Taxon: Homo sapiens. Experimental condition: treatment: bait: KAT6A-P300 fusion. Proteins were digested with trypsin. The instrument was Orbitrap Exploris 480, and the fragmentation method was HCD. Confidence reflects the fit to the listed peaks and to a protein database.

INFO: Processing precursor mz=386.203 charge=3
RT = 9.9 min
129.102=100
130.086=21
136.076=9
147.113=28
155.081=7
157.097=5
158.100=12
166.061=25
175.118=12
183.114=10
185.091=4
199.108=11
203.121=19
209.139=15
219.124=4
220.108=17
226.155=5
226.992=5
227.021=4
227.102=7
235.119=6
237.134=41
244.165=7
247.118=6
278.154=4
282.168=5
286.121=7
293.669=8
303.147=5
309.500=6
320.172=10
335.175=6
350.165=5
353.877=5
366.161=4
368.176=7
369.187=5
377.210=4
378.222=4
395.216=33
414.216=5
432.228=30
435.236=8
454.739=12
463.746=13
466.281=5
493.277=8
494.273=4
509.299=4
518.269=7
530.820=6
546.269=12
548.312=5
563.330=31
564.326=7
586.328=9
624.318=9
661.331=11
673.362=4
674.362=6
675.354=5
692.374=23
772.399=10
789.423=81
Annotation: 147.113 -> y1, 244.165 -> y2, 563.330 -> y4, 282.168 -> y4++, 692.374 -> y5, 789.423 -> y6, 395.216 -> y6++, 463.746 -> y7++, 309.500 -> y7+++, 368.176 -> b3, 129.102 -> y1-H2O, 130.086 -> y1-NH3, 226.155 -> y2-H2O, 674.362 -> y5-H2O, 675.354 -> y5-NH3, 772.399 -> y6-NH3, 454.739 -> y7-H2O++, 350.165 -> b3-H2O, 203.121 -> a2, 546.269 -> int. PEYR, 136.076 -> imm(Y)
Best match: MVHPEYRPK (99%)
Molecular formula: C52H81N15O13S
Theoretical neutral mass: 1155.5859 Da
Share of listed intensity explained: 54%
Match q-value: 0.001
Measured neutral mass: 1155.587 Da
Order not fixed by the main ion series: M1-V2, Y6-R7